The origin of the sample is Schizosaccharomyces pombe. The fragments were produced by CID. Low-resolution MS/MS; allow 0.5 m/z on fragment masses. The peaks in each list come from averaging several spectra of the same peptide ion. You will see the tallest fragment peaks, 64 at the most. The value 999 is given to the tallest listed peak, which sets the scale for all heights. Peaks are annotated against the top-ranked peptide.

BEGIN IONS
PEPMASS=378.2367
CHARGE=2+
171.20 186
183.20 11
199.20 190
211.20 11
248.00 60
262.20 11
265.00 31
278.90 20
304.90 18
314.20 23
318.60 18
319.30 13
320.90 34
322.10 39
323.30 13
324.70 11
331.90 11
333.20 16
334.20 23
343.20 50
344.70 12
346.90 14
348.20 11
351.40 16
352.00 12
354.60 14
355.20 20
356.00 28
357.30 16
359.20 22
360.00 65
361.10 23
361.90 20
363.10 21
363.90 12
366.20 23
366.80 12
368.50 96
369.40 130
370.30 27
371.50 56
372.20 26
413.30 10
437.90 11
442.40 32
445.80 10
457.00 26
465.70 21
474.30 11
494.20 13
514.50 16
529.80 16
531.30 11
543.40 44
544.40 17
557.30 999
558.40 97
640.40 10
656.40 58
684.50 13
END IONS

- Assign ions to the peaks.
  y3 +PVK 343.20
y4 +V 442.40
y5 +D 557.30
y6 +V 656.40
b2 +VV 199.20
b3 +D 314.20
a2 171.20
parent-H2O++ 369.40
y5 13C 558.40

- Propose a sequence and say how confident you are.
  VVDVPVK (good)